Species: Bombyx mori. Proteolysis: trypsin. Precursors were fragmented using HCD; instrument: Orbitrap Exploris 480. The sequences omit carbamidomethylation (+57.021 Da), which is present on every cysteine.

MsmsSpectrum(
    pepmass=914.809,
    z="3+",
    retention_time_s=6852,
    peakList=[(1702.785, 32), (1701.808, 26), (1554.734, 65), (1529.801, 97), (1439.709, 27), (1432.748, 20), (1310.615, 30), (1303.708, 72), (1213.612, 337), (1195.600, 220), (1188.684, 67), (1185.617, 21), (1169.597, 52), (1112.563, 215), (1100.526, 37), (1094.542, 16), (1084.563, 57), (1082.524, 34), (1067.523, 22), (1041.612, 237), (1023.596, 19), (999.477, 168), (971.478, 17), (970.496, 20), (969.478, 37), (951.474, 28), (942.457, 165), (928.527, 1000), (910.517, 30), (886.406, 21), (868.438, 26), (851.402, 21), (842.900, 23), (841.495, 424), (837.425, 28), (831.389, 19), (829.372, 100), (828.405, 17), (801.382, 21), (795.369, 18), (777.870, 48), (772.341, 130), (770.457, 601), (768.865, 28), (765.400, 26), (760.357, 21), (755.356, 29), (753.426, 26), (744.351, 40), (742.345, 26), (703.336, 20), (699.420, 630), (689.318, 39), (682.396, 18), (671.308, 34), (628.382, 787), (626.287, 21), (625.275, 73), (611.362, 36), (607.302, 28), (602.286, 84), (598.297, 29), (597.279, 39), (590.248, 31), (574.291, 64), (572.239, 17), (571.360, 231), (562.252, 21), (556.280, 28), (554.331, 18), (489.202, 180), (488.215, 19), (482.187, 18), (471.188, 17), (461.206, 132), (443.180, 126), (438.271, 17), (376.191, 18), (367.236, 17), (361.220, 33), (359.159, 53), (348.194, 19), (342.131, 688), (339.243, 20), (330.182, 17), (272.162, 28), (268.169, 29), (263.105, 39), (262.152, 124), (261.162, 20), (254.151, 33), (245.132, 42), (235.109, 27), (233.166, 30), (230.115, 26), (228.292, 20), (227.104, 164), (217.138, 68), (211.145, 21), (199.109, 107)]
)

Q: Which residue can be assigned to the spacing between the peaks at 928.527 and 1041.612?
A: The two peaks differ by 113.085; this matches leucine or isoleucine (L/I), residue mass 113.084.

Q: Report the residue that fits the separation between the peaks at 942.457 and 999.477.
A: A difference of 57.020 is observed; it matches glycine (G), residue mass 57.021.

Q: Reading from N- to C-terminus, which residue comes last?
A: R (arginine).

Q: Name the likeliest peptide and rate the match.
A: LMDQHFGLGLTPEDFLSAAAGPLVSR (near certain, 99%)

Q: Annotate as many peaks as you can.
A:
ion	m/z
y10	928.527
y6	628.382
int PED	342.131
y7	699.420
y8	770.457
y9	841.495
b11	1213.612
y11	1041.612
y5	571.360
b11-18	1195.600
b10	1112.563
int PEDF	489.202
b9	999.477
b8	942.457
int PE	227.104
int TPED	443.180
y2	262.152
int TP	199.109
b7	829.372
y15	1529.801
int PEDFL	602.286
b5	625.275
y13	1303.708
a2	217.138
y12	1188.684
b14	1554.734
a10	1084.563
b14^2	777.870
b2	245.132
int DF	263.105
int PEDFLS	689.318
y3	361.220
int GLT-18	254.151
int FL-28	233.166
y10-18	910.517
int GPL	268.169
b17^2	951.474
int GLT	272.162
b14-18^2	768.865
b13	1439.709
int DF-28	235.109
int SAA	230.115
y8-17	753.426
b15	1701.808
y15^2	765.400
b15-17^2	842.900
a11	1185.617
int PL	211.145
b15^2	851.402
y14	1432.748
int FL	261.162
b4	488.215
int FLS	348.194
y11-18	1023.596
y7-17	682.396
int DFL	376.191
y5-17	554.331
int GPLV	367.236
int FLS-18	330.182
a9	971.478
b10-18	1094.542

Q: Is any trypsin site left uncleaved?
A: None present.

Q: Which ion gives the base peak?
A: At m/z 928.527 the ion is y10, which denotes the last 10 residues (SAAAGPLVSR), charge 1+.

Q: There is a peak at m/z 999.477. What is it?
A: m/z: 999.477 | Ion: b9 | Description: the first 9 residues (LMDQHFGLG), charge 1+